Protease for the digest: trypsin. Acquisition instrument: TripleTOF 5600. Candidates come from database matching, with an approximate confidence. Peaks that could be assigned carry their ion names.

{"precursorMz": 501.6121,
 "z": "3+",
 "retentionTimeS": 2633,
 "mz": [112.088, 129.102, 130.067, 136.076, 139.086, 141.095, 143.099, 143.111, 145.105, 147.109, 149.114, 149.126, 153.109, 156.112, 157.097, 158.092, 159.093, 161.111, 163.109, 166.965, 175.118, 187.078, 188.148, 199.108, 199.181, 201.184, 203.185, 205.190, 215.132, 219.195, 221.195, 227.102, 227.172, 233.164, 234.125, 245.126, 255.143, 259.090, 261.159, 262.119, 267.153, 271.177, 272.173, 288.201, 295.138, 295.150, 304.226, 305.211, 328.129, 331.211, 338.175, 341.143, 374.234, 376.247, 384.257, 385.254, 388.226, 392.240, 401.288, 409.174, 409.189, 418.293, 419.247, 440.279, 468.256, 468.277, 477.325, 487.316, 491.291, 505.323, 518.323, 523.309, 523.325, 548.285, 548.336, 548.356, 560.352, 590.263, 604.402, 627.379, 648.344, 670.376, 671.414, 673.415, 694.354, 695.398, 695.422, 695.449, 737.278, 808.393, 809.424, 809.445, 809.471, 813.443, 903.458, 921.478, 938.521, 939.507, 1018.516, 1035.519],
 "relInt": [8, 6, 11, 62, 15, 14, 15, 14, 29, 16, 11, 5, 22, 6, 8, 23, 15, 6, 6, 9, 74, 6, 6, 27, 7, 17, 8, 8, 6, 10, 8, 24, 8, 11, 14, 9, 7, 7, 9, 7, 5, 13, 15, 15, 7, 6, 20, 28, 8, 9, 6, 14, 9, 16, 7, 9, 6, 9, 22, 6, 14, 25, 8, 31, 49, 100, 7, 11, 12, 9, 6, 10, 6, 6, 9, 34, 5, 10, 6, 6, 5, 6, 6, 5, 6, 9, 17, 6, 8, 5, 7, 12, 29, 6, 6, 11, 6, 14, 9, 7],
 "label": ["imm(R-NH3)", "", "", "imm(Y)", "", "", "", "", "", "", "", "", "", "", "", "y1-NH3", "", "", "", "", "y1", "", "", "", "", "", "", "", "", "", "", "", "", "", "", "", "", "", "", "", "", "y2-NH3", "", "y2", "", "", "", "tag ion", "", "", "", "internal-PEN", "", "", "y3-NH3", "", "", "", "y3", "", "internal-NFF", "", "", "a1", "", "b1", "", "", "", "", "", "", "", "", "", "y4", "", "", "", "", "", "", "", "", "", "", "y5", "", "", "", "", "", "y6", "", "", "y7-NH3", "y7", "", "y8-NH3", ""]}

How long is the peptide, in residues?
It contains 9 residues.

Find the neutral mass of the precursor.
Multiplying (m/z − 1.00728) by 3 gives a neutral mass of 1501.814 Da.

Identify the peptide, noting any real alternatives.
- (+304.21)-YPENFFLLR | near certain, 99%